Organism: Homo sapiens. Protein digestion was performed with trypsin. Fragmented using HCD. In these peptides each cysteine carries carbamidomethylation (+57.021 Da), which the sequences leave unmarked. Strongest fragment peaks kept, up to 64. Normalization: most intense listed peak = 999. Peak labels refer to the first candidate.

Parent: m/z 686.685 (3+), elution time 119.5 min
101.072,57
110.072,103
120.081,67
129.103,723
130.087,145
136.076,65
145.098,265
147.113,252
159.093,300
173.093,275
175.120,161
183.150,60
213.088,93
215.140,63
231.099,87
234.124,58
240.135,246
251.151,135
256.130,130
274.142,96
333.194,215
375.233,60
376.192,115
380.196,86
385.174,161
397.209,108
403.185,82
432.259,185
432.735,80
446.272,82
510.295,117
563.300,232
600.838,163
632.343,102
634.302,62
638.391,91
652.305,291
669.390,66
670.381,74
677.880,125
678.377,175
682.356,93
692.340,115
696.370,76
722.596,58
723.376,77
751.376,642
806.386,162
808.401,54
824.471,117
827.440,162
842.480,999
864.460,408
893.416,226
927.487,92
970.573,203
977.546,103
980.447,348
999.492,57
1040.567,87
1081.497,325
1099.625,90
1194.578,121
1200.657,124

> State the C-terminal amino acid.
That is arginine (R).

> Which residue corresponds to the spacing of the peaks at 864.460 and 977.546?
A residue mass of 113.084, that of leucine or isoleucine (L/I), matches the observed gap of 113.086.

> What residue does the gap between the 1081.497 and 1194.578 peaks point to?
Gap of 113.081 observed, consistent with residue mass 113.084 for leucine or isoleucine (L/I).

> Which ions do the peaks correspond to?
y1	175.120
y3	375.233
y4	432.259
y5	563.300
y6	692.340
y7	806.386
y8	893.416
y9	980.447
y10	1081.497
y11	1194.578
b2	251.151
b3	380.196
b6	652.305
b7	751.376
b7²⁺	376.192
b8	864.460
b8²⁺	432.735
b9	977.546
b6-H2O	634.302
a7	723.376
imm Q	101.072
imm H	110.072

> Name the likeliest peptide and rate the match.
LHEGSQVLLTSSNEMGTVR
Reliability: 99%

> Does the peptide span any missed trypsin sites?
No missed sites.

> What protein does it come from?
CAP-Gly domain-containing linker protein 4 (CLIP4, Q8N3C7), residues 623 to 641.

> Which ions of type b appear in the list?
b2, b3, b6, b7, b8 and b9.